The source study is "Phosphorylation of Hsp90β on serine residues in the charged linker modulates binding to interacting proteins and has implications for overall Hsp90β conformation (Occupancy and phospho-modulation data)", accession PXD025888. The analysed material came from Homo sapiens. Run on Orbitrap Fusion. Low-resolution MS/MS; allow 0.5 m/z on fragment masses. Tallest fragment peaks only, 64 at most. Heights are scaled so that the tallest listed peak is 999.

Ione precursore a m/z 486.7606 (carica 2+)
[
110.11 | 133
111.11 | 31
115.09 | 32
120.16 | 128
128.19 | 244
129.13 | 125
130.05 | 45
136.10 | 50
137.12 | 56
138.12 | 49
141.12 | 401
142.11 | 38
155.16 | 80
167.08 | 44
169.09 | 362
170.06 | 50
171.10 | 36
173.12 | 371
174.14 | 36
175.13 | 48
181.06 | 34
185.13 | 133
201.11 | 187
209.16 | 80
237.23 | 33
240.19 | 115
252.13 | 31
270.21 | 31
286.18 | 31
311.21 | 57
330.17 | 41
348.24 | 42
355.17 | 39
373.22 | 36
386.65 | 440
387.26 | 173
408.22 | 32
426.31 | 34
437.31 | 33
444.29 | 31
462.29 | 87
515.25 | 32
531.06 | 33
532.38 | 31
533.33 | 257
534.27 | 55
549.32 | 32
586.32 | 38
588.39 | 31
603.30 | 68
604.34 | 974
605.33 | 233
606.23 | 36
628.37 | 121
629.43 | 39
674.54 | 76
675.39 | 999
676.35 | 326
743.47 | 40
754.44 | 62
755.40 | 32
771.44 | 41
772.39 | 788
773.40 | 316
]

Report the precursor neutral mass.
Result 971.507 Da; calc: (m/z − 1.00728) × 2.

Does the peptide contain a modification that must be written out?
Yes, record a heavy SILAC label on R9.

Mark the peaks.
185.13 → y1 +R[Label:13C(6)15N(4)]
348.24 → y2 +Y
462.29 → y3 +N
533.33 → y4 +A
604.34 → y5 +A
675.39 → y6 +A
772.39 → y7 +P
386.65 → y7^2
201.11 → b2 +VT
330.17 → y2-H2O
444.29 → y3-H2O
515.25 → y4-H2O
586.32 → y5-H2O
754.44 → y7-H2O
771.44 → b8-NH3
173.12 → a2
270.21 → a3
136.10 → Imm-Y
534.27 → y4 isotope
605.33 → y5 isotope
676.35 → y6 isotope
773.40 → y7 isotope

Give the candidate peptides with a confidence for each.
{"VTPAAANYR[Label:13C(6)15N(4)]": 0.99}

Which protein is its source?
TRAF-type zinc finger domain-containing protein 1 (TRAFD1, O14545), residues 551 to 559.

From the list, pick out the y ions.
y1, y2, y3, y4, y5, y6 and y7.

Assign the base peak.
The ion observed at m/z 675.39 is y6. It represents the last 6 residues (AAANYR), charge 1+.

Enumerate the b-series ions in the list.
b2.